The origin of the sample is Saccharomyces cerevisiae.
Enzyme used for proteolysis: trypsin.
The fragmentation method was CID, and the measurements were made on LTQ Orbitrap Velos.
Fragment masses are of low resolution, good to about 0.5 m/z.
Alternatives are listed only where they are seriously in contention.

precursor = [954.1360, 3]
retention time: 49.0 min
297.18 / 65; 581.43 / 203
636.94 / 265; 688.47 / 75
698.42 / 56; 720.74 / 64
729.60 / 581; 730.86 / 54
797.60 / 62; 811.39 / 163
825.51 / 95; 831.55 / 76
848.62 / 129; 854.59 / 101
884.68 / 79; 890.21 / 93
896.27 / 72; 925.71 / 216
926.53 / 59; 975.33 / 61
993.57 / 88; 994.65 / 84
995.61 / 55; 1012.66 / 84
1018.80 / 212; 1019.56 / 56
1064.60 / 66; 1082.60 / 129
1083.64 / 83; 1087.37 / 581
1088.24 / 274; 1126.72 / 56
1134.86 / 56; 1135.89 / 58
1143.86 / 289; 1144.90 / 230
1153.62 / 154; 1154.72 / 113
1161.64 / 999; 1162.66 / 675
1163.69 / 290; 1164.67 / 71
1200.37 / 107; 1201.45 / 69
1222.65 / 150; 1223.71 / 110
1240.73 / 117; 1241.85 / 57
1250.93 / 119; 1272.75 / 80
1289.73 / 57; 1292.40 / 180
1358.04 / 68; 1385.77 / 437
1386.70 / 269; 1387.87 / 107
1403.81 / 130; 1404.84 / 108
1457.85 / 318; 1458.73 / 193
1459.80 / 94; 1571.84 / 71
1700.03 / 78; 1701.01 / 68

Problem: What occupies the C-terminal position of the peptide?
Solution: K, that is, lysine.

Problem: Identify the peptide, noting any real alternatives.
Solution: SSWTLLHSVAASYPAQPTDQQKGEMK - very high, 99%

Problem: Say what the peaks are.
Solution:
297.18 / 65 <?>; 581.43 / 203 <y10^2+>
636.94 / 265 <?>; 688.47 / 75 <b6>
698.42 / 56 <?>; 720.74 / 64 <?>
729.60 / 581 <y13^2+>; 730.86 / 54 <?>
797.60 / 62 <a7>; 811.39 / 163 <y14^2+>
825.51 / 95 <b7>; 831.55 / 76 <y7-NH3>
848.62 / 129 <y7>; 854.59 / 101 <y15^2+>
884.68 / 79 <?>; 890.21 / 93 <y16^2+ or b17-H2O^2+>
896.27 / 72 <y24^3+>; 925.71 / 216 <y17^2+>
926.53 / 59 <?>; 975.33 / 61 <y18^2+>
993.57 / 88 <b9-H2O>; 994.65 / 84 <?>
995.61 / 55 <?>; 1012.66 / 84 <?>
1018.80 / 212 <y19^2+>; 1019.56 / 56 <?>
1064.60 / 66 <?>; 1082.60 / 129 <b10>
1083.64 / 83 <b10 13C>; 1087.37 / 581 <y20^2+>
1088.24 / 274 <?>; 1126.72 / 56 <?>
1134.86 / 56 <?>; 1135.89 / 58 <?>
1143.86 / 289 <y21^2+>; 1144.90 / 230 <?>
1153.62 / 154 <b11>; 1154.72 / 113 <b11 13C>
1161.64 / 999 <y10>; 1162.66 / 675 <y10 13C>
1163.69 / 290 <?>; 1164.67 / 71 <?>
1200.37 / 107 <y22^2+>; 1201.45 / 69 <?>
1222.65 / 150 <b12-H2O>; 1223.71 / 110 <b12-H2O 13C>
1240.73 / 117 <b12>; 1241.85 / 57 <?>
1250.93 / 119 <y23^2+>; 1272.75 / 80 <y11-NH3>
1289.73 / 57 <y11>; 1292.40 / 180 <b24^2+>
1358.04 / 68 <b25^2+>; 1385.77 / 437 <b13-H2O>
1386.70 / 269 <b13-H2O 13C>; 1387.87 / 107 <?>
1403.81 / 130 <b13>; 1404.84 / 108 <b13 13C>
1457.85 / 318 <y13>; 1458.73 / 193 <y13 13C>
1459.80 / 94 <?>; 1571.84 / 71 <b15>
1700.03 / 78 <b16>; 1701.01 / 68 <b16 13C>